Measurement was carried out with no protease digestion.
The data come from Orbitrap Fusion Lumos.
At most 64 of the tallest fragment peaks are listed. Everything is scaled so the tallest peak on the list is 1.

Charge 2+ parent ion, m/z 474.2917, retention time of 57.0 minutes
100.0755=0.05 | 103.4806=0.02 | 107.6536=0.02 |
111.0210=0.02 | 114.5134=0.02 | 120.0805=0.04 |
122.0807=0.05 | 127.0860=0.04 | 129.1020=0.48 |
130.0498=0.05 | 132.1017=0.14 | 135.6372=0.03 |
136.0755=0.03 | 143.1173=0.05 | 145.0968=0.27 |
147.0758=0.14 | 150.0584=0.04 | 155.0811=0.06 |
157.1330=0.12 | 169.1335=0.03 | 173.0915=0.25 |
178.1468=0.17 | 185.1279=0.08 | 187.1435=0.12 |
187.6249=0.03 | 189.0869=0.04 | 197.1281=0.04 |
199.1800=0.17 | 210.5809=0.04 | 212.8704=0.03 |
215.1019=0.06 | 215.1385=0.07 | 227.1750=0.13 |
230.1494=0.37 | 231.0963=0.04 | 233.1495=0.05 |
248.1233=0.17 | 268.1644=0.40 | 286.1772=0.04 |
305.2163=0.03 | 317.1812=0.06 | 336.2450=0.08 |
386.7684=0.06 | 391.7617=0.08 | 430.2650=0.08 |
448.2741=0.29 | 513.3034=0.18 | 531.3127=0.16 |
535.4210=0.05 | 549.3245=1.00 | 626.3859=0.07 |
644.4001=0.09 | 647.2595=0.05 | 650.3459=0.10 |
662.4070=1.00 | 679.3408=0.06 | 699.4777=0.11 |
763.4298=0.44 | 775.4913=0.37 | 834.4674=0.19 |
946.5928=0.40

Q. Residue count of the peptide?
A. 9 residues in total.

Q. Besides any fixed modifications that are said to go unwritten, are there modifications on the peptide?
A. Negative.

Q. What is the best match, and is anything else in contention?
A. ATILTKSTL
Probability: 99%

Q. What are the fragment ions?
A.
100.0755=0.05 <unassigned> | 103.4806=0.02 <unassigned> | 107.6536=0.02 <unassigned> |
111.0210=0.02 <unassigned> | 114.5134=0.02 <unassigned> | 120.0805=0.04 <unassigned> |
122.0807=0.05 <unassigned> | 127.0860=0.04 <unassigned> | 129.1020=0.48 <unassigned> |
130.0498=0.05 <unassigned> | 132.1017=0.14 <y1> | 135.6372=0.03 <unassigned> |
136.0755=0.03 <unassigned> | 143.1173=0.05 <unassigned> | 145.0968=0.27 <a2> |
147.0758=0.14 <unassigned> | 150.0584=0.04 <unassigned> | 155.0811=0.06 <b2-H2O> |
157.1330=0.12 <unassigned> | 169.1335=0.03 <unassigned> | 173.0915=0.25 <b2> |
178.1468=0.17 <unassigned> | 185.1279=0.08 <unassigned> | 187.1435=0.12 <unassigned> |
187.6249=0.03 <unassigned> | 189.0869=0.04 <internal-ST> | 197.1281=0.04 <unassigned> |
199.1800=0.17 <internal-IL-CO> | 210.5809=0.04 <unassigned> | 212.8704=0.03 <unassigned> |
215.1019=0.06 <unassigned> | 215.1385=0.07 <y2-H2O> | 227.1750=0.13 <internal-IL> |
230.1494=0.37 <internal-TK> | 231.0963=0.04 <unassigned> | 233.1495=0.05 <y2> |
248.1233=0.17 <unassigned> | 268.1644=0.40 <b3-H2O> | 286.1772=0.04 <b3> |
305.2163=0.03 <unassigned> | 317.1812=0.06 <internal-TKS> | 336.2450=0.08 <unassigned> |
386.7684=0.06 <unassigned> | 391.7617=0.08 <unassigned> | 430.2650=0.08 <y4-H2O> |
448.2741=0.29 <y4> | 513.3034=0.18 <unassigned> | 531.3127=0.16 <y5-H2O> |
535.4210=0.05 <unassigned> | 549.3245=1.00 <y5> | 626.3859=0.07 <unassigned> |
644.4001=0.09 <y6-H2O> | 647.2595=0.05 <unassigned> | 650.3459=0.10 <unassigned> |
662.4070=1.00 <y6> | 679.3408=0.06 <unassigned> | 699.4777=0.11 <unassigned> |
763.4298=0.44 <unassigned> | 775.4913=0.37 <y7> | 834.4674=0.19 <unassigned> |
946.5928=0.40 <unassigned>

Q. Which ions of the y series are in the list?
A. y1, y2, y4, y5, y6 and y7.